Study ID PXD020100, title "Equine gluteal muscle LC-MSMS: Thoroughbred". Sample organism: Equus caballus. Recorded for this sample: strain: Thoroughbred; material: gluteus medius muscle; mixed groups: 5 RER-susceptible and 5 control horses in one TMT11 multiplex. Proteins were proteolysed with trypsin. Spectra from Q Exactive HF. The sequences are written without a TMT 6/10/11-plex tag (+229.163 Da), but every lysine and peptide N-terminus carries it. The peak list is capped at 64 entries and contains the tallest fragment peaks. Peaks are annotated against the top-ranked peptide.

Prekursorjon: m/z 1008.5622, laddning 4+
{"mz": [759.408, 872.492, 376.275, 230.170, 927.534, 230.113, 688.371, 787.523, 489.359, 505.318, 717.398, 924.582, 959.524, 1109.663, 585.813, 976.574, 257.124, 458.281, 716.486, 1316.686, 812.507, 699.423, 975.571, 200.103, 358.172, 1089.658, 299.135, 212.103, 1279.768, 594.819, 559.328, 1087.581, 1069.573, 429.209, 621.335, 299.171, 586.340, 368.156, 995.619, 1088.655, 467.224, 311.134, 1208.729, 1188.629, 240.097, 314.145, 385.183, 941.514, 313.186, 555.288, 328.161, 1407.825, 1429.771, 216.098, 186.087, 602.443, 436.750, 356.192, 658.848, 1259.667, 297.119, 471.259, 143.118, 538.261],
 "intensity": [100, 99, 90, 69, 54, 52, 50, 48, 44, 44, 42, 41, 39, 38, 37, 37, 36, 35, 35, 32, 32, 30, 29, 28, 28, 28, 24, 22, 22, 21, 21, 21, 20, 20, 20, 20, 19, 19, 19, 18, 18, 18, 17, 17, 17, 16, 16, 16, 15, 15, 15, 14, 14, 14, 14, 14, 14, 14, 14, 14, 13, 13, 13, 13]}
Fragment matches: 186.087 int. NA, 200.103 int. QA, 212.103 int. QT-H2O, 216.098 int. SQ, 230.113 int. QT, 230.170 whole tag, 257.124 int. QQ, 299.171 int. VAQ, 313.186 int. QAI, 314.145 int. AQN, 328.161 int. QQA, 356.192 int. NAAV, 358.172 int. TQQ, 376.275 y1, 385.183 int. AQNA, 429.209 int. TQQA, 471.259 int. ITQQ, 489.359 y2, 559.328 b3, 602.443 y3, 688.371 b4, 716.486 y4, 759.408 b5, 787.523 y5, 872.492 b6, 924.582 y6, 941.514 b7-H2O, 959.524 b7, 995.619 y7, 1069.573 b8-H2O, 1087.581 b8, 1109.663 y8, 1188.629 b9, 1208.729 y9, 1259.667 b10, 1279.768 y10, 1316.686 b11, 1407.825 y11, 1429.771 b12
Candidate peptides:
1. SLEEALSQTAGITQQAIVAQNAAVQAVNAHANILK	0.99
Modified residues: only the fixed ones; Formula: C169[13C]8H298N48[15N]2O56; Precursor mass error: -0.5 ppm; Intensity explained: 66%; Backbone bonds with an ion: 21 of 34; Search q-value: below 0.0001; Protein match: MICOS complex subunit MIC60 (IMMT, F6R6Y0); Precursor neutral mass: 4030.220 Da; Stretches of unproven order: S1-E3, T13-V24
Probable co-eluting peptide: LDQLIYIPLPDEK (2+), giving 458.281 b2, 505.318 y2, 586.340 b3, 699.423 b4, 717.398 y4, 812.507 b5, 927.534 y6, 975.571 b6, 1088.655 b7